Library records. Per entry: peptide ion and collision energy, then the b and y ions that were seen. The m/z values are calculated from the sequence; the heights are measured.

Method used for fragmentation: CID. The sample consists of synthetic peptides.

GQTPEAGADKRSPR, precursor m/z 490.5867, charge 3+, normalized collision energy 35
186.087; 80 b2
287.135; 130 b3
322.204; 240 y5^2
415.236; 10 y7^2
443.746; 10 y8^2
478.228; 20 b10^2
479.265; 400 y9^2
543.786; 20 y10^2
584.267; 20 b6
592.313; 999 y11^2
643.400; 500 y5
827.353; 30 b9

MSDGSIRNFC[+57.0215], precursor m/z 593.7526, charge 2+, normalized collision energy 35
179.048; 310 y1
219.080; 180 b2
326.117; 270 y2
334.107; 180 b3
355.176; 30 y5^2
374.176; 20 b7^2
391.128; 90 b4
398.692; 20 y6^2
427.203; 20 y7^2
431.198; 90 b8^2
440.160; 190 y3
478.160; 230 b5
484.716; 230 y8^2
504.732; 200 b9^2
528.232; 340 y9^2
596.261; 10 y4
709.345; 669 y5
747.345; 340 b7
796.377; 290 y6
853.398; 490 y7
861.388; 290 b8
968.425; 659 y8
1008.457; 999 b9
1055.458; 290 y9

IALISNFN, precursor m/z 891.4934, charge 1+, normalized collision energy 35
280.129; 50 y2
298.213; 30 b3
394.172; 10 y3
411.297; 70 b4
481.204; 370 y4
498.329; 110 b5
594.288; 330 y5
612.372; 180 b6
707.372; 330 y6
759.440; 999 b7
778.409; 70 y7

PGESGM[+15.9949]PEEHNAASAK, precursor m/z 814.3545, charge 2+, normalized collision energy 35
284.124; 38 b3
305.182; 77 y3
371.156; 77 b4
376.219; 38 y4
447.256; 38 y5
527.252; 38 y10^2
561.299; 154 y6
575.213; 154 b6
626.749; 38 b12^2
662.267; 115 b13^2
672.796; 230 y13^2
698.358; 192 y7
705.783; 38 b14^2
737.317; 115 y14^2
741.302; 115 b15^2
765.828; 77 y15^2
801.308; 77 b8
827.401; 115 y8
930.351; 77 b9
1053.496; 999 y10
1067.410; 77 b10
1181.453; 77 b11
1257.553; 38 y12
1323.527; 77 b13

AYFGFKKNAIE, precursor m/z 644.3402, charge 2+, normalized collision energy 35
235.108; 120 b2
261.145; 50 y2
351.711; 20 y6^2
357.684; 30 b6^2
382.176; 60 b3
425.245; 20 y7^2
439.198; 140 b4
446.225; 10 y4
453.756; 460 y8^2
478.753; 60 b8^2
514.272; 70 b9^2
527.290; 999 y9^2
570.814; 390 b10^2
574.320; 110 y5
586.266; 110 b5
608.822; 140 y10^2
702.414; 270 y6
714.361; 20 b6
842.456; 80 b7
849.483; 90 y7
906.504; 769 y8
956.499; 50 b8
1027.536; 140 b9
1053.573; 160 y9
1140.620; 30 b10

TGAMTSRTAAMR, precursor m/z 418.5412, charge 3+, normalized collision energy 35
159.076; 260 b2
175.119; 30 y1
230.114; 210 b3
306.159; 20 y2
353.195; 60 y6^2
361.154; 80 b4
377.197; 70 y3
396.711; 310 y7^2
403.695; 60 b8^2
439.213; 50 b9^2
447.235; 589 y8^2
448.234; 300 y4
462.202; 40 b5
474.732; 20 b10^2
512.755; 819 y9^2
540.252; 30 b11^2
548.273; 999 y10^2
549.234; 879 b6
576.784; 809 y11^2

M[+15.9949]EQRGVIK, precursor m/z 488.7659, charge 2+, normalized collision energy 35
147.113; 166 y1
260.197; 278 y2
277.085; 55 b2
350.727; 333 y6^2
359.265; 166 y3
415.713; 55 b7^2
416.287; 111 y4
572.388; 55 y5
618.266; 55 b5
700.446; 222 y6
717.335; 721 b6
830.419; 999 b7

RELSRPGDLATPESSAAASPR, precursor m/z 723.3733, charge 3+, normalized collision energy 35
321.688; 75 b5^2
359.204; 25 y3
399.235; 50 b3
456.238; 999 b8^2
486.267; 75 b4
501.278; 50 y5
512.780; 75 b9^2
537.265; 50 y11^2
548.299; 50 b10^2
572.315; 50 y6
598.823; 125 b11^2
642.368; 150 b5
659.347; 100 y7
686.839; 25 y14^2
711.870; 450 b13^2
746.379; 250 y8
755.386; 50 b14^2
834.421; 75 b16^2
869.940; 300 b17^2
875.422; 50 y9
885.442; 50 y18^2
905.458; 100 b18^2
911.469; 50 b8
941.984; 175 y19^2
948.974; 75 b19^2
972.474; 325 y10
997.500; 125 b20^2
1006.506; 150 y20^2
1073.522; 75 y11
1144.559; 75 y12
1257.643; 375 y13

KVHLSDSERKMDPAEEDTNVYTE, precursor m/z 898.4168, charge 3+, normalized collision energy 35
412.171; 50 y3
478.314; 20 b4
526.778; 10 b9^2
590.825; 10 b10^2
625.283; 20 y5
656.346; 20 b11^2
680.373; 70 b6
713.859; 460 b12^2
726.330; 30 y6
762.385; 220 b13^2
767.405; 50 b7
797.904; 50 b14^2
841.357; 10 y7
862.425; 120 b15^2
926.947; 80 b16^2
970.400; 20 y8
984.460; 250 b17^2
1007.439; 90 y17^2
1034.984; 40 b18^2
1092.005; 190 b19^2
1099.443; 20 y9
1108.468; 60 y19^2
1141.540; 999 b20^2
1165.010; 70 y20^2
1223.071; 749 b21^2
1233.540; 120 y21^2
1267.532; 180 y11
1273.595; 30 b22^2
1283.074; 90 y22^2
1426.711; 30 b12